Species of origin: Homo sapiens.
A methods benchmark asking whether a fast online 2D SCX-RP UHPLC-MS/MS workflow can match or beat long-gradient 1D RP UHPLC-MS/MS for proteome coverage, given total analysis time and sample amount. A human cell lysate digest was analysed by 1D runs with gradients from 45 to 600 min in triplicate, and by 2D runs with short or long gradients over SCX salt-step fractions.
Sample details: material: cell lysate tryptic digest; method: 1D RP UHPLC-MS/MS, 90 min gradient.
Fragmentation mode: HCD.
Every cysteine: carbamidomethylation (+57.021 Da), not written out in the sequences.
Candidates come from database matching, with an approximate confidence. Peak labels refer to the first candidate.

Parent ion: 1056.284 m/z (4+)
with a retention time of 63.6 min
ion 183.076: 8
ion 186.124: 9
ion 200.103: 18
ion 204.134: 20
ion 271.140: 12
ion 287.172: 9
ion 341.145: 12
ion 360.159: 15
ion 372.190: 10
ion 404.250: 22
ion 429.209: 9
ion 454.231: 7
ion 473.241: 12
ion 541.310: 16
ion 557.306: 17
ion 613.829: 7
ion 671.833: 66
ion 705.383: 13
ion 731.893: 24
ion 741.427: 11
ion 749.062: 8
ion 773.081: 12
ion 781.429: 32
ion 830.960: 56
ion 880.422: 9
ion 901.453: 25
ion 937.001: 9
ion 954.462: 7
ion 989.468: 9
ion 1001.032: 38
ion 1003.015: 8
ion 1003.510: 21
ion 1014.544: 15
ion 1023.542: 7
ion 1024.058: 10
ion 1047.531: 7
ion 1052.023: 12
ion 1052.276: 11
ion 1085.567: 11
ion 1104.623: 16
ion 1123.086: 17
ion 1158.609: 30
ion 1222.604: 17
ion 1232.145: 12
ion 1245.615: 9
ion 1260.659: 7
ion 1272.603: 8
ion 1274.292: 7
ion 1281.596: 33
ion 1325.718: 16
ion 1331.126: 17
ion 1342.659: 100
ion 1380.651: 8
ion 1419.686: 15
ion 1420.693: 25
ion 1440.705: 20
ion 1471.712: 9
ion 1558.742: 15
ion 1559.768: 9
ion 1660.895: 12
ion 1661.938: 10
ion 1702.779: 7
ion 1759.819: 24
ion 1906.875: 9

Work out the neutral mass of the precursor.
4221.107 Da, obtained as 4 × (m/z − 1.00728).

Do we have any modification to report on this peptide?
No, none.

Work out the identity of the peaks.
183.076 (b2-NH3), 186.124 (y2-H2O), 200.103 (b2), 204.134 (y2), 271.140 (b3), 287.172 (int. TGK), 341.145 (int. PDQ), 372.190 (b4), 404.250 (y4), 429.209 (b5), 454.231 (int. PDQL), 541.310 (y5), 557.306 (b6), 613.829 (b12²⁺), 671.833 (y12²⁺), 705.383 (b20³⁺), 731.893 (b14²⁺), 741.427 (y7), 749.062 (b21³⁺), 781.429 (b15²⁺), 830.960 (b16²⁺), 880.422 (y17²⁺), 901.453 (y8), 937.001 (b18²⁺), 989.468 (y19²⁺), 1001.032 (b19²⁺), 1014.544 (y9), 1052.023 (p-NH3⁴⁺), 1052.276 (p-NH3⁴⁺ iso1), 1085.567 (y10), 1123.086 (b21²⁺), 1158.609 (b22²⁺), 1222.604 (y34³⁺), 1232.145 (b23²⁺), 1245.615 (y11), 1260.659 (b24²⁺), 1272.603 (y24-H2O²⁺), 1281.596 (y24²⁺), 1325.718 (b13), 1331.126 (y25²⁺), 1342.659 (y12), 1380.651 (y26²⁺), 1440.705 (b28²⁺), 1471.712 (y13), 1558.742 (y14), 1660.895 (b16), 1702.779 (y16), 1759.819 (y17), 1906.875 (y18)

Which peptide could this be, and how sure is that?
1. AQATGKPPQYIAVHVVPDQLMAFGGSSEPCALCSLHSIGK (prob. 0.99)

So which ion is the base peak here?
What appears at m/z 1342.659 is y12, namely the last 12 residues (PCALCSLHSIGK), charge 1+.

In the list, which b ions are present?
b2, b3, b4, b5, b6, b12, b13, b14, b15, b16, b18, b19, b20, b21, b22, b23, b24 and b28.

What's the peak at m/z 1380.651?
The peak at m/z 1380.651 is the ion y26²⁺, which here means the last 26 residues (VVPDQLMAFGGSSEPCALCSLHSIGK), charge 2+.

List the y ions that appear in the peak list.
y2, y4, y5, y7, y8, y9, y10, y11, y12, y13, y14, y16, y17, y18, y19, y24, y25, y26 and y34.